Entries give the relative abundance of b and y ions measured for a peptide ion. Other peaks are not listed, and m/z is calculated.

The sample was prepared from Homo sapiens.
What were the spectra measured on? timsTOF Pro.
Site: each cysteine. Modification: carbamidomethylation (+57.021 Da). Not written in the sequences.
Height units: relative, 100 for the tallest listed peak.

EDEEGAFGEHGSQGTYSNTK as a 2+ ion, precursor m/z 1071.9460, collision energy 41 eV
362.203	42	y3
449.235	58	y4
612.299	100	y5
778.289	66	b7
835.310	57	b8
964.353	84	b9
1158.433	32	b11
1245.465	38	b12
1365.603	13	y13

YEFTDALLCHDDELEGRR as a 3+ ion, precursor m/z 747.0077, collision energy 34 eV
293.113	100	b2
380.209	47	y6++
388.242	67	y3
437.723	43	y7++
440.182	25	b3
517.284	25	y4
541.229	26	b4
563.765	28	y9++
643.781	34	y10++
656.256	48	b5
700.323	43	y11++
727.293	29	b6
756.865	22	y12++
759.411	21	y6
792.383	35	y13++
840.377	21	b7
849.897	60	y14++
874.438	19	y7
900.421	71	y15++
926.391	34	b15++
953.461	11	b8
973.955	47	y16++
989.465	22	y8
1038.476	56	y17++
1286.554	38	y10

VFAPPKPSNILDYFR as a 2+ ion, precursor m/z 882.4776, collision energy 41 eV
247.144	100	b2
318.181	47	b3
415.234	91	b4
485.251	95	y3
713.362	88	y5
1124.573	47	y9